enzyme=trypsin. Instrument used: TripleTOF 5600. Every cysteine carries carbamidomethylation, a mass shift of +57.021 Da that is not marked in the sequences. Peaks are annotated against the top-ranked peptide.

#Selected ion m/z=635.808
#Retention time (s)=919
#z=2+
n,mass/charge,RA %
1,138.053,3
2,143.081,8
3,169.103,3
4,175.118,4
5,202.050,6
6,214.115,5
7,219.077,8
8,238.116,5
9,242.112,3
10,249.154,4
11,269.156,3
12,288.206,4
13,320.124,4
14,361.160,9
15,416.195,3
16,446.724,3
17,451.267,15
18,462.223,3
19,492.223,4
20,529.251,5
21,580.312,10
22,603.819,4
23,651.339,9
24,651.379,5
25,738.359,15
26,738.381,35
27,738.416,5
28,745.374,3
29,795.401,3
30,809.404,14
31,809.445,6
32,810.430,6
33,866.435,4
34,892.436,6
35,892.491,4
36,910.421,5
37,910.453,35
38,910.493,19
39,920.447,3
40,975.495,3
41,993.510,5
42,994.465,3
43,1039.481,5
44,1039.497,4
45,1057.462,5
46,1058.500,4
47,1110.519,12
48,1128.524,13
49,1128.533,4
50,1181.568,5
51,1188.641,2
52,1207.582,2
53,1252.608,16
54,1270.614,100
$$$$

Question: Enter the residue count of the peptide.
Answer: Number of residues: 12.

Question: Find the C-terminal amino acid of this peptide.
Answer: It is arginine (R).

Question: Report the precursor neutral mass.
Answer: By the relation M = (m/z − 1.00728) × 2, M is 1269.601 Da.

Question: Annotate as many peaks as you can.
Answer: b2 (143.081), y1 (175.118), b3 (214.115), y2 (288.206), b4 (361.160), y8-H2O++ (446.724), y3 (451.267), y9++ (529.251), y4 (580.312), y5 (651.339), y6 (738.381), y7 (809.404), y8-H2O (892.436), y8 (910.453), y9-H2O (1039.481), y10-H2O (1110.519), y10 (1128.533), y11-H2O (1181.568), precursor (1270.614)

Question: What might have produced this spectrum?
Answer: AAAM[Oxidation]TASAEYLR
Match probability: 0.99